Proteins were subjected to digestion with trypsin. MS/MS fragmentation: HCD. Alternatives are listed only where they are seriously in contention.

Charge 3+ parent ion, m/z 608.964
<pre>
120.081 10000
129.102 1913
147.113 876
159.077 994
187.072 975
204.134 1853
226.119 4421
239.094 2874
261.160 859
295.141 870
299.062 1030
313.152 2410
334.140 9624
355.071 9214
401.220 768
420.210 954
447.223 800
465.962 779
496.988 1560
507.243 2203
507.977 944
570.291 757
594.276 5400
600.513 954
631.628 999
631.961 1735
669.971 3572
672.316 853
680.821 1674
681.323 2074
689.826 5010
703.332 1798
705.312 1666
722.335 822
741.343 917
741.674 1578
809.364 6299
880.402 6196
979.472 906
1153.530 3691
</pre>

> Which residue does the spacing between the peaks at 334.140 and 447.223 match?
Between the peaks lies a gap of 113.083, matching leucine or isoleucine (L/I), for which the residue mass is 113.084.

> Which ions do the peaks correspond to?
| m/z | ion |
|---|---|
| 147.113 | y1 |
| 204.134 | y2 |
| 420.210 | y4 |
| 507.243 | y5 |
| 594.276 | y6 |
| 722.335 | y7 |
| 809.364 | y8 |
| 880.402 | y9 |
| 979.472 | y10 |
| 1153.530 | y12 |
| 689.826 | y14++ |
| 187.072 | b2 |
| 334.140 | b3 |
| 447.223 | b4 |
| 129.102 | y1-H2O |
| 705.312 | y7-NH3 |
| 680.821 | y14-H2O++ |
| 159.077 | a2 |
| 226.119 | internal-PQ |
| 261.160 | internal-FL |
| 295.141 | internal-PQS-H2O |
| 313.152 | internal-PQS |
| 570.291 | internal-PQSSVA |
| 120.081 | imm. F |
| 681.323 | y14-H2O++ M+1 |

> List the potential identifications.
1. ADFLPQSSVASQSSSEGK: high, 90%

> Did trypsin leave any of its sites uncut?
No.

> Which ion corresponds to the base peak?
That peak, m/z 120.081, is imm. F: the immonium ion of phenylalanine.

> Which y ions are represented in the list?
y1, y2, y4, y5, y6, y7, y8, y9, y10, y12 and y14.